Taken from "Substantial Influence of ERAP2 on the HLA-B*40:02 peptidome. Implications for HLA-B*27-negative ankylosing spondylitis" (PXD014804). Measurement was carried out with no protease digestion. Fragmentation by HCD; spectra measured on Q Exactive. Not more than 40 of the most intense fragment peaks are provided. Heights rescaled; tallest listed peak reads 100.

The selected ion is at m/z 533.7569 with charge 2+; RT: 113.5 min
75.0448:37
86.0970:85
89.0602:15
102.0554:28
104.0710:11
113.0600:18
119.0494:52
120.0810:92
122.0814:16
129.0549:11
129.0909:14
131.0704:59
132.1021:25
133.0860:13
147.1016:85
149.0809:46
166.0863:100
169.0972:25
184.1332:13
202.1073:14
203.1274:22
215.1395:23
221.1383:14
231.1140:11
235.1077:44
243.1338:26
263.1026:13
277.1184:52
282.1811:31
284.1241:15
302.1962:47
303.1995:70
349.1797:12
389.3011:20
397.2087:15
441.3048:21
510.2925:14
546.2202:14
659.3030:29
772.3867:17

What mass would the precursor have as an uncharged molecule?
In daltons, 1065.499, from (m/z − 1.00728) × 2.

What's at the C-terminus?
Phenylalanine, F.

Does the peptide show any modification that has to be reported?
No modifications to list.

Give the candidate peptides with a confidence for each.
DFDPALLEF
ID confidence: 99%

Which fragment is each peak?
y1 +F 166.0863 | b2 +DF 263.1026 | b5 +DPA 546.2202 | b6 +L 659.3030 | b7 +L 772.3867 | y2-18 277.1184 | a2 235.1077 | PAL internal 282.1811 | DPA internal 284.1241 | DPAL internal 397.2087 | imm. L/I 86.0970 | imm. E 102.0554 | imm. F 120.0810